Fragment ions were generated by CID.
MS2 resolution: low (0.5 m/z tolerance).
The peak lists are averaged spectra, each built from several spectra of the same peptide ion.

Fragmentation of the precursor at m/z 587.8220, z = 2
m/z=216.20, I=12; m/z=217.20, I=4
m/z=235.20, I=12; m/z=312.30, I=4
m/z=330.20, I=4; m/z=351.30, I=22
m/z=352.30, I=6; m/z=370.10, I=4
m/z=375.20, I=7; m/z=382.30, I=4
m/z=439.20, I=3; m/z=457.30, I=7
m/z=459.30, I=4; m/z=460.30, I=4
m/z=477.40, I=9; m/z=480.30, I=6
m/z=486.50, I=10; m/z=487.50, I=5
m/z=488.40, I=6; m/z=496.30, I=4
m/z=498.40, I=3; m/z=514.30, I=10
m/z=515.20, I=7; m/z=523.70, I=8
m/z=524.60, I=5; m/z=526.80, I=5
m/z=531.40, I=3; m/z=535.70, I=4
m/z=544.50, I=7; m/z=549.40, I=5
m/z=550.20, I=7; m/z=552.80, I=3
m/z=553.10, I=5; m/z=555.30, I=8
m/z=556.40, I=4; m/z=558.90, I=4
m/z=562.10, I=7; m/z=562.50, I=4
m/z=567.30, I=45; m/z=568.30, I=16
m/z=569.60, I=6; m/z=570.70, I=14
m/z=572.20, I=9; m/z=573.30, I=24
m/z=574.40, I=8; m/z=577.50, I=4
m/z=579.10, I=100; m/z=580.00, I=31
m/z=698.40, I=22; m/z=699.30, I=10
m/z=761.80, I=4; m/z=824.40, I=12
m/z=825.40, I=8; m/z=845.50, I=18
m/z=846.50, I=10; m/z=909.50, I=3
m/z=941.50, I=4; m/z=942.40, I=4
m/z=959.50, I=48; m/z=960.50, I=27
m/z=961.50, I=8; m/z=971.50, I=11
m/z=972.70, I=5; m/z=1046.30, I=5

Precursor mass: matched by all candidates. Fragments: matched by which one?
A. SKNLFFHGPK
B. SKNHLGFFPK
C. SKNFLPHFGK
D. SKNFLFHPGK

C - SKNFLPHFGK. Counting the matched b and y ions gives 7 for A, 8 for B, 14 for C and 11 for D.

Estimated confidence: almost certain, 99%
Fragment annotation:
216.20  b2
312.30  b3-H2O
330.20  b3
351.30  y3
352.30  y3 isotope
459.30  b4-H2O
477.40  b4
480.30  y8++
486.50  b8++
488.40  y4
573.30  b5-NH3
574.40  b5-NH3 isotope
579.10  parent-H2O++
698.40  y6
699.30  y6 isotope
824.40  b7
845.50  y7
846.50  y7 isotope
941.50  y8-H2O
942.40  y8-NH3
959.50  y8
960.50  y8 isotope
971.50  b8